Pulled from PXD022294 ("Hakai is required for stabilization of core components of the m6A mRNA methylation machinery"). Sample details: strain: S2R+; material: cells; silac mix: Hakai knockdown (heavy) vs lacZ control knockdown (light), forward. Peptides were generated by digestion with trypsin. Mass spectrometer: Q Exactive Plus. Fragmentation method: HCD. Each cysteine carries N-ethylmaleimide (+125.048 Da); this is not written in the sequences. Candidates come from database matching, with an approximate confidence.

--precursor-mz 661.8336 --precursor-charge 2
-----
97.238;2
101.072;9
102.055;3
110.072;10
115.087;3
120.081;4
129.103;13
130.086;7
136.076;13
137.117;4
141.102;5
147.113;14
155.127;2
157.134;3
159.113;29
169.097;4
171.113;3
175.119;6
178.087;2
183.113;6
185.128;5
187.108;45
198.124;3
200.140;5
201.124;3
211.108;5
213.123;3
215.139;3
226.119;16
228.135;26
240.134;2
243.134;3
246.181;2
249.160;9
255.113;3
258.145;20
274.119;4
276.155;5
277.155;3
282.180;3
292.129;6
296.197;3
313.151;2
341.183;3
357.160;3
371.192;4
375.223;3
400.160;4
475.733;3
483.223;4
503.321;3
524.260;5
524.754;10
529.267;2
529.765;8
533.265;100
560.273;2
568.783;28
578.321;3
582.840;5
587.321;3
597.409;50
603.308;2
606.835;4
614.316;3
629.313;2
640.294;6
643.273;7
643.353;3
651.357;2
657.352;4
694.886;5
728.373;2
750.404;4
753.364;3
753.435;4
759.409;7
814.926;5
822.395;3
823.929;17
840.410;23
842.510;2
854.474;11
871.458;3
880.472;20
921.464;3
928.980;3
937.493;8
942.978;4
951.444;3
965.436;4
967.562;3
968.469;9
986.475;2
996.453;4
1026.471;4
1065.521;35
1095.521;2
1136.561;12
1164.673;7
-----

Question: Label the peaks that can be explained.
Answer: 147.11 [y1]; 276.16 [y2]; 640.29 [y5]; 840.41 [y7]; 968.47 [y8]; 1065.52 [y9]; 533.27 [y9²⁺]; 1136.56 [y10]; 568.78 [y10²⁺]; 187.11 [b2]; 258.15 [b3]; 129.10 [y1-H2O]; 130.09 [y1-NH3]; 822.40 [y7-H2O]; 951.44 [y8-NH3]; 475.73 [y8-H2O²⁺]; 524.26 [y9-H2O²⁺]; 524.75 [y9-NH3²⁺]; 560.27 [y10-NH3²⁺]; 169.10 [b2-H2O]; 240.13 [b3-H2O]; 159.11 [a2]; 171.11 [int(VA)]; 183.11 [int(SL-H2O)]; 198.12 [int(PQ-CO)]; 200.14 [int(LN-CO)]; 201.12 [int(SL)]; 226.12 [int(PQ)]; 228.14 [int(LN)]; 313.15 [int(PQS)]; 101.07 [imm Q]; 102.06 [imm E]; 136.08 [imm Y]

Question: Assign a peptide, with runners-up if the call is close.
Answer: SVAPQSLNSYEK
Confidence: high

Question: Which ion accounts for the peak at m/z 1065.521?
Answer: m/z 1065.521 = y9; the last 9 residues (PQSLNSYEK), charge 1+.

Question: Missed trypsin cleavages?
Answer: Count: 0.

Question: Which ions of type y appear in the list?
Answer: y1, y2, y5, y7, y8, y9 and y10.